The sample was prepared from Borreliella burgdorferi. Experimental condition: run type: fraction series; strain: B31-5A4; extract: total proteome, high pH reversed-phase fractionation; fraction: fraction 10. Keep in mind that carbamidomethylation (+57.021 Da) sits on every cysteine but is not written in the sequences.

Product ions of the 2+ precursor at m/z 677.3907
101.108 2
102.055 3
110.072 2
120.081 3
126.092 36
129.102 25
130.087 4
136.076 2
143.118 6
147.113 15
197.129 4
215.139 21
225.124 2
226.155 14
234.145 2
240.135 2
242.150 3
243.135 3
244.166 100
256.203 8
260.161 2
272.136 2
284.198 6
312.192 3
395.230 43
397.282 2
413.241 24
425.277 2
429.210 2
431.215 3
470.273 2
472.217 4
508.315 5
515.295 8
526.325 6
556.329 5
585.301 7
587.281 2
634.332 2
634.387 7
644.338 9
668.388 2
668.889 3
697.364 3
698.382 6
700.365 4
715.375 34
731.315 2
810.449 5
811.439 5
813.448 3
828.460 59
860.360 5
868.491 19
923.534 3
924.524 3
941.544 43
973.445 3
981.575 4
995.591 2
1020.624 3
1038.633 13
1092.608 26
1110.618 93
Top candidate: [Acetyl]-EIKIIAERDPK
Chance of being right: 0.65
Alternatives: EIK[Acetyl]IIAERDPK, 0.35
The peaks do not settle the modification site.
Peak identities (top candidate): y1 +K = 147.11 | y2 +P = 244.17 | y4 +RD = 515.30 | y5 +E = 644.34 | y6 +A = 715.38 | y7 +I = 828.46 | y8 +I = 941.54 | b3 +[Acetyl]-EIK = 413.24 | b4 +I = 526.33 | b8 = 995.59 | b9 +D = 1110.62 | y1-H2O = 129.10 | y1-NH3 = 130.09 | y2-H2O = 226.16 | y6-H2O = 697.36 | y7-H2O = 810.45 | y7-NH3 = 811.44 | y8-H2O = 923.53 | y8-NH3 = 924.52 | b3-H2O = 395.23 | b4-H2O = 508.32 | b9-H2O = 1092.61 | prec-H2O++ = 668.39 | int(RD) = 272.14 | int(IAER) = 470.27 | int(AERD) = 472.22 | immonium K = 101.11 | immonium E = 102.06 | prec-H2O++ iso1 = 668.89